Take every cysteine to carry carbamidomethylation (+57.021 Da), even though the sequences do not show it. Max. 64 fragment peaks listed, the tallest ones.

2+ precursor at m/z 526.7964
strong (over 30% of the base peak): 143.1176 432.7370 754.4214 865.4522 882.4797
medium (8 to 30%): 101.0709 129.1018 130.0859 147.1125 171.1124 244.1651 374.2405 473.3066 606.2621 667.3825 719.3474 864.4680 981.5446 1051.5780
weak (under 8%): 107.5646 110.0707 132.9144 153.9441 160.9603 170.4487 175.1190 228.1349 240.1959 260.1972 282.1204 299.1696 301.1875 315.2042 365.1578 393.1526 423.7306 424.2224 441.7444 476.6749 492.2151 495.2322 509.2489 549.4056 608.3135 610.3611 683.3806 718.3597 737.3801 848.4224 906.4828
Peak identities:
m/z 101.0709: imm. Q
m/z 110.0707: imm. H
m/z 129.1018: y1-H2O+
m/z 130.0859: y1-NH3+
m/z 143.1176: a2+
m/z 147.1125: y1+
m/z 171.1124: b2+
m/z 228.1349: int(VQ)
m/z 260.1972: y2+
m/z 282.1204: int(SGH)
m/z 299.1696: b3+
m/z 374.2405: y3+
m/z 432.7370: y8-H2O++
m/z 441.7444: y8++
m/z 473.3066: y4+
m/z 610.3611: y5+
m/z 667.3825: y6+
m/z 737.3801: y7-NH3+
m/z 754.4214: y7+
m/z 864.4680: y8-H2O+
m/z 865.4522: y8-NH3+
m/z 882.4797: y8+
m/z 906.4828: b9+
m/z 981.5446: y9+
Suggested sequence: AVQSGHVNLK
Match confidence: almost certain
Mods: none; Elemental formula: C45H77N15O14; Monoisotopic mass: 1051.5774 Da; Matched intensity: 77%; Residues whose order the peaks leave open: none

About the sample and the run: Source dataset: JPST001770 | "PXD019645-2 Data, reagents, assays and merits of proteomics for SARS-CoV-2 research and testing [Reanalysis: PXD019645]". The proteins underwent trypsin digestion. The data come from Orbitrap Fusion Lumos.